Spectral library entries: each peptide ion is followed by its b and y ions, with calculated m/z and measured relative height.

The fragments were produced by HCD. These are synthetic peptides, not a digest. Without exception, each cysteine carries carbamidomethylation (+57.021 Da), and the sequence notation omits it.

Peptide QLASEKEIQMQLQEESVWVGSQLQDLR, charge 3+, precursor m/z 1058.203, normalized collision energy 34
175.1190[190] <y1>
242.1499[240] <b2>
288.2030[660] <y2>
313.1870[80] <b3>
400.2191[20] <b4>
403.2299[110] <y3>
514.2745[50] <b9^2>
529.2617[20] <b5>
531.2885[100] <y4>
579.7948[30] <b10^2>
643.8241[40] <b11^2>
644.3726[110] <y5>
657.3566[20] <b6>
700.3661[40] <b12^2>
764.3954[20] <b13^2>
772.4312[70] <y6>
786.3992[80] <b7>
828.9167[30] <b14^2>
859.4632[170] <y7>
887.4420[10] <y15^2>
893.4380[10] <b15^2>
899.4833[160] <b8>
916.4847[1000] <y8>
1015.5531[450] <y9>
1027.5419[70] <b9>
1158.5823[80] <b10>
1201.6324[600] <y10>
1286.6409[60] <b11>
1300.7008[100] <y11>
1387.7328[100] <y12>
1399.7250[30] <b12>
1499.7450[10] <b26^2>
1516.7754[60] <y13>
1527.7836[20] <b13>
1645.8180[50] <y14>
1773.8766[20] <y15>

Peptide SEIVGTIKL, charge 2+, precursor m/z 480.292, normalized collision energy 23
132.1019[100] <y1>
217.0819[1000] <b2>
260.1969[150] <y2>
330.1660[560] <b3>
372.2549[150] <y7^2>
373.2809[40] <y3>
414.7449[50] <b8^2>
429.2344[150] <b4>
474.3286[70] <y4>
486.2558[20] <b5>
531.3501[790] <y5>
587.3035[40] <b6>
630.4185[890] <y6>
700.3876[60] <b7>
743.5026[940] <y7>
828.4825[20] <b8>
872.5452[20] <y8>

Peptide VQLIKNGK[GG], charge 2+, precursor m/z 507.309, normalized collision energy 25
228.1343[630] <b2>
261.1557[30] <y1>
318.1772[30] <y2>
341.2183[190] <b3>
393.7452[30] <y6^2>
432.2201[50] <y3>
454.3024[40] <b4>
457.7745[110] <y7^2>
560.3151[190] <y4>
673.3992[350] <y5>
696.4403[10] <b6>
753.4617[10] <b7>
786.4832[1000] <y6>
914.5418[20] <y7>

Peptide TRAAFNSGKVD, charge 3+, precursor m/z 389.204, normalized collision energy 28
134.0448[90] <y1>
165.1002[10] <b3^2>
200.6188[20] <b4^2>
233.1132[30] <y2>
253.1345[40] <y5^2>
258.1561[50] <b2>
274.1530[10] <b5^2>
329.1932[140] <b3>
361.2082[60] <y3>
374.6905[20] <b7^2>
400.2303[1000] <b4>
418.2296[170] <y4>
505.2617[210] <y5>
516.7829[10] <b10^2>
547.2987[370] <b5>
619.3046[70] <y6>
661.3416[110] <b6>
805.3951[20] <b8>

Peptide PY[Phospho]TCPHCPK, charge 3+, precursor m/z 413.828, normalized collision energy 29
147.1128[250] <y1>
244.1656[180] <y2>
341.0897[180] <b2>
404.1962[540] <y3>
418.6435[1000] <b6^2>
498.6588[800] <b7^2>
541.2551[190] <y4>
602.1680[640] <b4>
638.3079[280] <y5>
836.2797[150] <b6>

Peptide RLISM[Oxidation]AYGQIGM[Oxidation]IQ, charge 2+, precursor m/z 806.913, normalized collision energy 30
147.0764[640] <y1>
260.1605[1000] <y2>
270.1924[50] <b2>
383.2765[230] <b3>
407.1959[130] <y3>
426.2258[80] <b7^2>
454.7366[80] <b8^2>
464.2173[190] <y4>
470.3085[50] <b4>
518.7659[230] <b9^2>
575.3079[210] <b10^2>
577.3014[150] <y5>
603.8186[540] <b11^2>
617.3439[110] <b5>
677.3363[150] <b12^2>
688.3810[280] <b6>
705.3600[20] <y6>
762.3815[60] <y7>
851.4444[400] <b7>
908.4658[130] <b8>
1036.5244[580] <b9>
1149.6085[460] <b10>
1206.6300[270] <b11>
1230.5493[10] <y11>
1353.6654[360] <b12>
1466.7494[90] <b13>

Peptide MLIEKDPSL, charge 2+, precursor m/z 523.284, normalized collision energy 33
132.1019[170] <y1>
219.1339[120] <y2>
245.1318[1000] <b2>
316.1867[800] <y3>
358.2159[80] <b3>
401.2213[70] <y7^2>
431.2137[410] <y4>
487.2585[250] <b4>
559.3086[560] <y5>
615.3535[20] <b5>
688.3512[770] <y6>
730.3804[130] <b6>
801.4352[850] <y7>
827.4332[20] <b7>
914.5193[170] <y8>